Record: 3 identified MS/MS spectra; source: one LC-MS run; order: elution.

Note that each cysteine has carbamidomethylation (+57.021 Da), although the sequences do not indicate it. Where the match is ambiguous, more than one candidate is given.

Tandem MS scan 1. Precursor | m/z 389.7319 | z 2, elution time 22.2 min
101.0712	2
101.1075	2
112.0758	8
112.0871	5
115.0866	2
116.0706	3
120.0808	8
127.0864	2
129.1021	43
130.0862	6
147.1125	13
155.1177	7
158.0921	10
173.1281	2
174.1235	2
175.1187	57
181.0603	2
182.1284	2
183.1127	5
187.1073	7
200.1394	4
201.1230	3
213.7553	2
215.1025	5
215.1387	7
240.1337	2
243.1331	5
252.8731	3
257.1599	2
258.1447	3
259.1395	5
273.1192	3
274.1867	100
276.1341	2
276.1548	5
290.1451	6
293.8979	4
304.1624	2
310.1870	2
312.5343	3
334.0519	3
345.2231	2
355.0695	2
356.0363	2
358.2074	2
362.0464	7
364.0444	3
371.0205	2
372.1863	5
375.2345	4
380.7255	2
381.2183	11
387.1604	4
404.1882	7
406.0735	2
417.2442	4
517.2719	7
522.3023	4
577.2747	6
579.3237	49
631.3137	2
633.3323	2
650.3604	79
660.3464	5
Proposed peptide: KAGFVTR - highly likely
Intensity explained: 46%; Cleavages seen: 5 of 6; Order not shown by the fragments: V5-T6
Fragment annotation: 650.3604 y6, 175.1187 y1, 579.3237 y5, 381.2183 p-17^2, 158.0921 y1-17, 120.0808 imm(F), 259.1395 y2-17, 183.1127 b2-17, 112.0871 imm(R-17), 375.2345 y3, 200.1394 b2, 522.3023 y4, 201.1230 internal VT, 257.1599 b3, 276.1341 internal AGF, 240.1337 b3-17, 101.1075 a1, 173.1281 internal VT-28, 304.1624 internal GFV, 182.1284 b2-18, 358.2074 y3-17, 380.7255 p-18^2, 633.3323 y6-17

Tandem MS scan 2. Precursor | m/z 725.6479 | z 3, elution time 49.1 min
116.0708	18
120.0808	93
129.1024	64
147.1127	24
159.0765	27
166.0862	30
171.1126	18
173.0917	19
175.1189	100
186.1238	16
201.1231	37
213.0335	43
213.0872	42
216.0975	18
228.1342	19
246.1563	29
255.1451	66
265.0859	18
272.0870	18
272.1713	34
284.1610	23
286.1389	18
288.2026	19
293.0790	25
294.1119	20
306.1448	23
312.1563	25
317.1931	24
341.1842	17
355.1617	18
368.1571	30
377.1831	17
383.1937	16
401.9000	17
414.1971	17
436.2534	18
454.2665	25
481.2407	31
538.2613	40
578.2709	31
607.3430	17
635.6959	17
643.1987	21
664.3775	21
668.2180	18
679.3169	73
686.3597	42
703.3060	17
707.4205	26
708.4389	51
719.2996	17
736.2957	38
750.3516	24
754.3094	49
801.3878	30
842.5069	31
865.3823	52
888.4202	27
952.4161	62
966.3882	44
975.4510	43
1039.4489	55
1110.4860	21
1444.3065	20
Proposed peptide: SAFAM[Oxidation]TEPDVASSDATNM[Oxidation]AAR - almost certain
Intensity explained: 48%; Cleavages seen: 15 of 20; Order not shown by the fragments: S1-A2, M5-E7, P8-D9, N17-M18
Fragment annotation: 175.1189 y1, 120.0808 imm(F), 679.3169 y6, 952.4161 y9, 1039.4489 y10, 865.3823 y8, 754.3094 b7, 966.3882 b9, 975.4510 y10-64, 686.3597 y7-64, 736.2957 b7-18, 578.2709 y5, 801.3878 y8-64, 246.1563 y2, 159.0765 b2, 888.4202 y9-64, 312.1563 internal PDV, 317.1931 y3, 750.3516 y7, 306.1448 b3, 1110.4860 y11, 286.1389 internal DVA, 377.1831 b4, 383.1937 internal PDVA

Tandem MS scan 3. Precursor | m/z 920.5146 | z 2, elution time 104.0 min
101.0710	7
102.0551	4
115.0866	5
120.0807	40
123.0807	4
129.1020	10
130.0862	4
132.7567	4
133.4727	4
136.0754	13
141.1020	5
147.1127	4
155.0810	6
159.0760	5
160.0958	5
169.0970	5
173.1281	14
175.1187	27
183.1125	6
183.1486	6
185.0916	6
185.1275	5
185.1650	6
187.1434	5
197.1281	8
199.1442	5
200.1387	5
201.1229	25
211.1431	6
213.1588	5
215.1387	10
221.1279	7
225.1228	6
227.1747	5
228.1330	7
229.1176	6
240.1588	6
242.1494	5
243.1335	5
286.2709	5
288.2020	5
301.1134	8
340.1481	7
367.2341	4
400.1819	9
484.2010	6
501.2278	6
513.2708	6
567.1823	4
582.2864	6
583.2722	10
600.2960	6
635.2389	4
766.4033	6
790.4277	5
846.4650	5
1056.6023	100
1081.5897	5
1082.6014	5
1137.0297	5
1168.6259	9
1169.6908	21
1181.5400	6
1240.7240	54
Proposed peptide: TVADNVALPLTLAGELSR - highly likely
Intensity explained: 60%; Cleavages seen: 7 of 17; Order not shown by the fragments: T1-V2, A3-N5, P9-L10, T11-S17
Fragment annotation: 1056.6023 y10, 1240.7240 y12, 175.1187 y1, 201.1229 b2, 1169.6908 y11, 173.1281 a2, 583.2722 b6-17, 215.1387 internal LT, 400.1819 internal VADN, 197.1281 internal LT-18, 301.1134 internal ADN, 501.2278 b5, 183.1125 b2-18, 766.4033 b8-18, 600.2960 b6, 484.2010 b5-17, 183.1486 internal LP-28, 225.1228 internal EL-18, 582.2864 b6-18, 211.1431 internal LP, 846.4650 y8, 187.1434 internal LT-28, 243.1335 internal EL, 242.1494 internal LAG, 185.1275 internal AL, 102.0551 imm(E)

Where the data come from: The enzyme used for digestion was trypsin. What were the spectra measured on? Q Exactive HF.